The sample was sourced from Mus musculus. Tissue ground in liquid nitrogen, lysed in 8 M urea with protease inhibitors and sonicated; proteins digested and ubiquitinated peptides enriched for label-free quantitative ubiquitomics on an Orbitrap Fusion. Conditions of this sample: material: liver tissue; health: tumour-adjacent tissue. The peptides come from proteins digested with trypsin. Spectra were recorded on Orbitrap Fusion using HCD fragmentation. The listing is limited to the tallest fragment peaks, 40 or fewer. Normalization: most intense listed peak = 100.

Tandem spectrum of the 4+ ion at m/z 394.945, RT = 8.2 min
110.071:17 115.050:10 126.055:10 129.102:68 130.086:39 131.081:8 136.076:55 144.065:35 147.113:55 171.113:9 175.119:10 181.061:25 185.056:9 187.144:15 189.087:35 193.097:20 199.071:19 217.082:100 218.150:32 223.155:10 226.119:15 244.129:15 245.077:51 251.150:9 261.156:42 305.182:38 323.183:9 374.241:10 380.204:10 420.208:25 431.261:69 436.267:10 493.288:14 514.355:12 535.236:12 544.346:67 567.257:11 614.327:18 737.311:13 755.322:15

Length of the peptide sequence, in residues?
13 residues.

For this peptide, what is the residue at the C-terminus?
Lysine [K].

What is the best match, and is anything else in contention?
DTIK[GG]HIGYDDSAK
Conf.: 0.99
Competing matches: none found

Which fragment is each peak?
{"imm. H": 110.071, "y1-H2O": 129.102, "y1-NH3": 130.086, "imm. Y": 136.076, "y1": 147.113, "int. IG": 171.113, "a2": 189.087, "b2-H2O": 199.071, "b2": 217.082, "y2": 218.150, "int. HI-CO": 223.155, "int. HI": 251.150, "y3": 305.182, "int. K[GG]H": 380.204, "y4": 420.208, "int. IK[GG]H": 493.288, "y5": 535.236, "y7-H2O": 737.311, "y7": 755.322}